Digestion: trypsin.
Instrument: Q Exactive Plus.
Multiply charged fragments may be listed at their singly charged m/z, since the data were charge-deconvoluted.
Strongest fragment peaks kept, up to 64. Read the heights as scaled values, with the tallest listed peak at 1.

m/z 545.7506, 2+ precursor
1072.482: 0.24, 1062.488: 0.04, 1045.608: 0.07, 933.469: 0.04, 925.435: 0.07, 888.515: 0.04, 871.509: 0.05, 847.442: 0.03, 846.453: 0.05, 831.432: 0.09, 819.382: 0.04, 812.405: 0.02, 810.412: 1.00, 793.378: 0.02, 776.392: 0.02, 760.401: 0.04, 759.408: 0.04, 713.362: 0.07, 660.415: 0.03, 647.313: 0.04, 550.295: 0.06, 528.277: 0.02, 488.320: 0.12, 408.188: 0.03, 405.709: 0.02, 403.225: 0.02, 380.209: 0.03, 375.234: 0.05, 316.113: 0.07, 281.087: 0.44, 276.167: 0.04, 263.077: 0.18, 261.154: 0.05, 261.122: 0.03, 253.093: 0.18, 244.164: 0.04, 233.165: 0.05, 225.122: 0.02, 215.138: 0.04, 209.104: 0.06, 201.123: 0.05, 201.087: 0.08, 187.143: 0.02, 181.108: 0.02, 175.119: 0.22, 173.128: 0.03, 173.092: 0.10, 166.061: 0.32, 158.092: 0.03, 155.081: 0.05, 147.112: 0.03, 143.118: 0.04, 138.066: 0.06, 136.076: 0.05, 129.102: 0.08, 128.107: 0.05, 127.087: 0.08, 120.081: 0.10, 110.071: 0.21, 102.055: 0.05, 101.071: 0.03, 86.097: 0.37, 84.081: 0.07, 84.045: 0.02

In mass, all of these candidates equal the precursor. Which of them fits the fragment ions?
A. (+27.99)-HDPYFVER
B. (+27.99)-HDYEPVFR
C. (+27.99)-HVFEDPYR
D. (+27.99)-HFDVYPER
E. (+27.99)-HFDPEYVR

A: (+27.99)-HDPYFVER. A count of matched b and y ions gives 9 for A, 6 for B, 3 for C, 3 for D and 3 for E.

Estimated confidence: probable, 85%
Identified fragments: 84.05 [imm(E-H2O)], 102.06 [imm(E)], 110.07 [imm(H)], 120.08 [imm(F)], 136.08 [imm(Y)], 138.07 [a1], 158.09 [y1-NH3], 166.06 [b1], 175.12 [y1], 253.09 [a2], 261.12 [int PY], 263.08 [b2-H2O], 281.09 [b2], 403.23 [y3], 405.71 [y6++], 408.19 [int PYF], 550.30 [y4], 713.36 [y5], 793.38 [y6-NH3], 810.41 [y6], 925.44 [y7]